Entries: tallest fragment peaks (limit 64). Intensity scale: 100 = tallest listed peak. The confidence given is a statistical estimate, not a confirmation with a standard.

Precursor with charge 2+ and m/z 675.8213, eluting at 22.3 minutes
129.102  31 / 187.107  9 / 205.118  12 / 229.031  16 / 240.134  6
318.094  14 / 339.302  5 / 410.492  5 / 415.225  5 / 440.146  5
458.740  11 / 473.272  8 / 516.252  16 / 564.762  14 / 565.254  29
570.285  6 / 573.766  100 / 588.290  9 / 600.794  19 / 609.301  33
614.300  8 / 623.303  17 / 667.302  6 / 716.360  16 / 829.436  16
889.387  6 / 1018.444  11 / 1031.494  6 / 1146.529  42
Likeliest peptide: KESKDQLSDDVS - 99%
Formula: C54H91N15O25
Monoisotopic mass: 1349.6311 Da
Mass error: -2.2 ppm
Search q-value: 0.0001
Residues the ladder does not order: K1-K4
Fragment assignments:
ion	m/z
y2	205.118
b4	473.272
b5	588.290
b6	716.360
b7	829.436
b7 2+	415.225
b8 2+	458.740
b9	1031.494
b9 2+	516.252
b10	1146.529
b10 2+	573.766
b11 2+	623.303
y2-H2O	187.107
b2-H2O	240.134
b5-H2O	570.285
b10-H2O 2+	564.762
b10-NH3 2+	565.254
b11-H2O 2+	614.300
precursor-NH3 2+	667.302
int(SDD)	318.094

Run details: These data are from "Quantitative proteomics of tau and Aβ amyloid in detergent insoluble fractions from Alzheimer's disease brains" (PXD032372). Taxon: Homo sapiens. 1% sarkosyl extraction of frontal cortex, 100,000g pellet, trypsin or Lys-N digestion, stable isotope labelled standards, label-free LC-MS/MS on Orbitrap. Proteolysis: Lys-N. The peptide ions were fragmented by HCD; the mass spectrometer was Orbitrap Eclipse.